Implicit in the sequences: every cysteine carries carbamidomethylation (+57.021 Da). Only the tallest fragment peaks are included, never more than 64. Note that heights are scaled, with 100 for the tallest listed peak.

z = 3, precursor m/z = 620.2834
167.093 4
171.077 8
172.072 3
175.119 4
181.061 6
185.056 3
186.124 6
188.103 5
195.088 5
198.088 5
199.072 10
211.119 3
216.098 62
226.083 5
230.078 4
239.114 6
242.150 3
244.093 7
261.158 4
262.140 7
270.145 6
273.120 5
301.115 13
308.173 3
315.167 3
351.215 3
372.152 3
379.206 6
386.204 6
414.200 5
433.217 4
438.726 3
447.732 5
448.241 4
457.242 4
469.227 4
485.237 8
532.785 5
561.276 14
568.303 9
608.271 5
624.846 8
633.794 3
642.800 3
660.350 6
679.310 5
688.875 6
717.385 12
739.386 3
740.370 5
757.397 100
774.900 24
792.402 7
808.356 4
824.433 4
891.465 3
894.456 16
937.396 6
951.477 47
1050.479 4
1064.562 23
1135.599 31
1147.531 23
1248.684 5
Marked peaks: 216.098 -> a2+, 1147.531 -> y10+, 244.093 -> b2+, 262.140 -> y2+, 937.396 -> y8+, 226.083 -> b2-H2O+, 679.310 -> y6+, 608.271 -> y5+, 808.356 -> y7+, 1050.479 -> y9+, 448.241 -> y4+, 469.227 -> int. MVTH, 633.794 -> y11-H2O++, 642.800 -> y11++
Leading candidate: NEMVTHPLEEACSVDK
Confidence: 99%
Formula: C76H123N21O29S2
Calculated mass: 1857.8237 Da
Precursor error: +2.5 ppm
Explained intensity: 23%
Cleavages seen: 10 of 15
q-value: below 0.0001
From protein: ATP-dependent 6-phosphofructokinase (pfkA, Q8RG98)
Position in protein: 291-306
Observed mass: 1857.828 Da
Stretches of unproven order: N1-E2, M3-T5, S13-V14, D15-K16

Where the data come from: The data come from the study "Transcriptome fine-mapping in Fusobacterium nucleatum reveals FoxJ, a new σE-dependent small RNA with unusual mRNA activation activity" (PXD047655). The biological material was derived from Fusobacterium nucleatum subsp. nucleatum ATCC 23726. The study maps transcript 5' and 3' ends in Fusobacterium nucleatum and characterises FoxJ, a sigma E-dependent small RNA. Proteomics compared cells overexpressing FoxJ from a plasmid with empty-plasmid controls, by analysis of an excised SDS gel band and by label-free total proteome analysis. Proteins were subjected to digestion with trypsin. The spectra come from Orbitrap Fusion, and fragmentation was by HCD.